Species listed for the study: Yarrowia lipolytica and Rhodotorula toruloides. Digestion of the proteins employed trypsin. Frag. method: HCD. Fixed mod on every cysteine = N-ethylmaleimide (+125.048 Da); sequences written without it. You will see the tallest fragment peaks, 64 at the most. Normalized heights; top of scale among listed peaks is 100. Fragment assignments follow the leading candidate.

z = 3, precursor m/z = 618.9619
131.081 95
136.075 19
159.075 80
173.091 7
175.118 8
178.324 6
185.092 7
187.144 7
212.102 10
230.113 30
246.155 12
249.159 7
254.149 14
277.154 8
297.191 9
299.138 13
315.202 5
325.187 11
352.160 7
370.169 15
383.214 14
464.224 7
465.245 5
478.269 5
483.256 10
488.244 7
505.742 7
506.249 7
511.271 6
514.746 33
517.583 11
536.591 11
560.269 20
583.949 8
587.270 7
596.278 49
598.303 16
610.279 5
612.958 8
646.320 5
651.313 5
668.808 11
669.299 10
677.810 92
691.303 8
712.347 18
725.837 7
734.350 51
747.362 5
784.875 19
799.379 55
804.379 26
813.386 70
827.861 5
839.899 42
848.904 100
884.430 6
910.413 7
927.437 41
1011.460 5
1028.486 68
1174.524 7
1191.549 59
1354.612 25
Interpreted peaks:
- y1, 175.118
- y2, 246.155
- y3, 383.214
- y4, 511.271
- y5, 598.303
- y6, 712.347
- y7, 799.379
- y8, 927.437
- y8 2+, 464.224
- y9, 1028.486
- y9 2+, 514.746
- y10, 1191.549
- y10 2+, 596.278
- y11, 1354.612
- y11 2+, 677.810
- y12 2+, 734.350
- y13 2+, 784.875
- y14 2+, 813.386
- y15 2+, 848.904
- y16 2+, 884.430
- b2, 159.075
- b3, 230.113
- y9-NH3, 1011.460
- y9-H2O 2+, 505.742
- y10-NH3, 1174.524
- y10-H2O 2+, 587.270
- y11-H2O 2+, 668.808
- y11-NH3 2+, 669.299
- y12-NH3 2+, 725.837
- y14-H2O 2+, 804.379
- y15-H2O 2+, 839.899
- b3-H2O, 212.102
- b5-H2O, 370.169
- b6-H2O, 483.256
- b7-H2O, 646.320
- a2, 131.081
- prec-H2O 3+, 612.958
- int. LY-CO, 249.159
- int. LY, 277.154
- Y immonium, 136.075
Ranking:
1. SAAGTLYYTQSNSQHAR, very strong
PTMs: none
Formula: C78H119N25O28
Theoretical neutral mass: 1853.8656 Da
Mass error: -1.0 ppm
Share of listed intensity explained: 86%
Bond coverage: 16 of 16
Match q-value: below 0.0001
Observed mass: 1853.864 Da
Specificity: one end was not made by the enzyme
Order taken from the database: none